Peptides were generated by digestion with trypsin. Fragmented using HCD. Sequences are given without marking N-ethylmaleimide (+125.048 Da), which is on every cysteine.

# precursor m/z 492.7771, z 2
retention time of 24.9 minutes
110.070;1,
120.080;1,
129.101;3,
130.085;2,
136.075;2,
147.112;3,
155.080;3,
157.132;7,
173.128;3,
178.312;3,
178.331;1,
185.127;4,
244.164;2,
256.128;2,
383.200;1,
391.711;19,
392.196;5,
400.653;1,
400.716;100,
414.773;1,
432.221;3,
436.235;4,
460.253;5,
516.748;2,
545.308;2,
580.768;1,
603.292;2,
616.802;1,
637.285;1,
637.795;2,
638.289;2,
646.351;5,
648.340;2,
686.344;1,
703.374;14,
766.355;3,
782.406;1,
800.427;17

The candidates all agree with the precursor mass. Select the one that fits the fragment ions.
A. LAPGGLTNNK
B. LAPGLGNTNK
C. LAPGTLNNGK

(C)
b and y ions matched to peaks: 7 for A, 7 for B and 9 for C.

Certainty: firm
Ions assigned:
mz,ion
129.101,y(1)-H2O
130.085,y(1)-NH3
147.112,y(1)
155.080,internal PG
157.132,a(2)
185.127,b(2)
256.128,internal PGT
391.711,y(8)-H2O 2+
400.716,y(8) 2+
432.221,y(4)
436.235,y(9) 2+
545.308,y(5)
646.351,y(6)
686.344,y(7)-NH3
703.374,y(7)
800.427,y(8)